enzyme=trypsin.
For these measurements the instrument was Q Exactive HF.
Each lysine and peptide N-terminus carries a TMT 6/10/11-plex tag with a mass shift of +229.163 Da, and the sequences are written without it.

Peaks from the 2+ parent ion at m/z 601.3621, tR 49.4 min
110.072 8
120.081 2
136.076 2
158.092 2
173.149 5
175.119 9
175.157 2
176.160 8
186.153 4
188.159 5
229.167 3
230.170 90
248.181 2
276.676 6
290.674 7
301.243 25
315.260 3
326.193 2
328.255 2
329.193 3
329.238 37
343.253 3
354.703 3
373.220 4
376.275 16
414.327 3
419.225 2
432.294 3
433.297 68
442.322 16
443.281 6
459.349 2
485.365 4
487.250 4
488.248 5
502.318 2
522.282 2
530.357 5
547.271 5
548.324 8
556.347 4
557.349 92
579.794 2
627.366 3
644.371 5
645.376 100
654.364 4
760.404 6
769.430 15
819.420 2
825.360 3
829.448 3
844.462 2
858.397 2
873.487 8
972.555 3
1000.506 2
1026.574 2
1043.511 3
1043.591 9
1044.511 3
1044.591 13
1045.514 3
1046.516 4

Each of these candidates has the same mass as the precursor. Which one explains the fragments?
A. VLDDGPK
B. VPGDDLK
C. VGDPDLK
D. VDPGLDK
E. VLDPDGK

VLDPDGK (E).

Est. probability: 99%
Fragment ions:
376.28,y1
433.30,y2
548.32,y3
645.38,y4
760.40,y5
873.49,y6
329.24,b1
442.32,b2
557.35,b3
769.43,b5
627.37,y4-18
301.24,a1
414.33,a2
230.17,whole tag